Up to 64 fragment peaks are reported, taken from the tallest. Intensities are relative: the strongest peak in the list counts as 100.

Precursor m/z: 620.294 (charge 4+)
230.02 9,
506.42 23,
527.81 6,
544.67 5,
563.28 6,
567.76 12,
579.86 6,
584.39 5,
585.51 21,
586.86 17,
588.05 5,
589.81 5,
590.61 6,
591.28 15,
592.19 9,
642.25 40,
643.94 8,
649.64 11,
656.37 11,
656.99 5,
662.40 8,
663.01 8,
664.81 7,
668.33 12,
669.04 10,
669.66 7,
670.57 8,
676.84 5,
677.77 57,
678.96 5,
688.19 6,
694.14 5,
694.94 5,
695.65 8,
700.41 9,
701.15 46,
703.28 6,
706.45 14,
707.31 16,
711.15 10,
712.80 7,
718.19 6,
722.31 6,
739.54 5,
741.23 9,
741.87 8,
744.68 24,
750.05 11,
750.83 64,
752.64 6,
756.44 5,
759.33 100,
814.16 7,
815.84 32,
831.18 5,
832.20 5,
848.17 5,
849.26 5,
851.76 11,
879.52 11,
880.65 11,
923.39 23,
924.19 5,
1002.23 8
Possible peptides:
  DNMDGTSGALYAIFFHGFAKGMK (high)
Matched intensity: 51%
Backbone bonds with an ion: 11 of 22
Source protein: Dihydroxyacetone kinase 1 (dak1, O13902)
Protein positions: 453-475
Taxon: Schizosaccharomyces pombe
Peak labels: b2 (230.02), y13^3 (506.42), b11^2 (563.28), y15^3 (567.76), y10^2 (585.51), y16^3 (586.86), y11^2 (642.25), y18^3 (649.64), y12^2 (677.77), b7-H2O (703.28), y21^3 (750.83), y13^2 (759.33), y14^2 (815.84), y16^2 (879.52), y17^2 (923.39), y19^2 (1002.23)

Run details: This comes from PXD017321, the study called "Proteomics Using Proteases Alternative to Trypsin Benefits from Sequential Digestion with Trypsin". Material from Schizosaccharomyces pombe OY26 was analysed. Sample conditions: strain: oy26; material: whole cell lysate; extract: in-gel digest with AspN. Protease for the digest: Asp-N. The peptide ions were fragmented by CID; the mass spectrometer was LTQ Orbitrap Elite. MS2 resolution: low (0.5 m/z tolerance).